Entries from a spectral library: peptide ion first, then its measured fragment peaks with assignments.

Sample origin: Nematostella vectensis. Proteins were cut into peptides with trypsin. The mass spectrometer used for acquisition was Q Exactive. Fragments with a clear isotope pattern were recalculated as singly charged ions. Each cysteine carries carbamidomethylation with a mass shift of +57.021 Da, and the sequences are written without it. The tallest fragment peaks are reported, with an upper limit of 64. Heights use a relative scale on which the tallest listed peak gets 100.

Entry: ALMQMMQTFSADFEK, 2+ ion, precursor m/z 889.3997
- 129.102	37 "y1-H2O"
- 136.076	51
- 143.118	11
- 147.112	20 "y1"
- 148.610	9
- 149.074	15
- 157.133	50 "a2"
- 159.093	14
- 173.128	10
- 175.118	11
- 185.128	34 "b2"
- 185.165	45
- 201.124	10
- 213.159	17
- 215.138	11
- 217.080	8
- 230.077	8
- 240.134	11
- 243.133	68
- 244.132	9
- 245.131	9
- 258.144	22 "y2-H2O"
- 260.106	62
- 262.117	12
- 271.144	17
- 276.154	10 "y2"
- 277.115	23
- 283.146	12
- 285.156	12
- 314.170	56
- 316.170	14 "b3"
- 319.884	10
- 391.149	22 "int. MQM"
- 407.477	9
- 423.223	20 "y3"
- 444.223	16 "b4"
- 504.317	15
- 505.320	44
- 508.130	11
- 538.244	10 "y4"
- 548.310	10
- 579.742	9
- 626.331	15
- 633.328	10
- 696.314	22 "y6"
- 767.361	13
- 768.411	11
- 843.385	35 "y7"
- 900.882	10
- 919.467	17
- 944.434	50 "y8"
- 982.477	30
- 1072.492	18 "y9"
- 1078.504	14
- 1127.572	68
- 1179.536	15
- 1203.533	100 "y10"
- 1334.578	62 "y11"
- 1364.607	11
- 1365.657	19
- 1535.787	11
Posterior probability: 0.99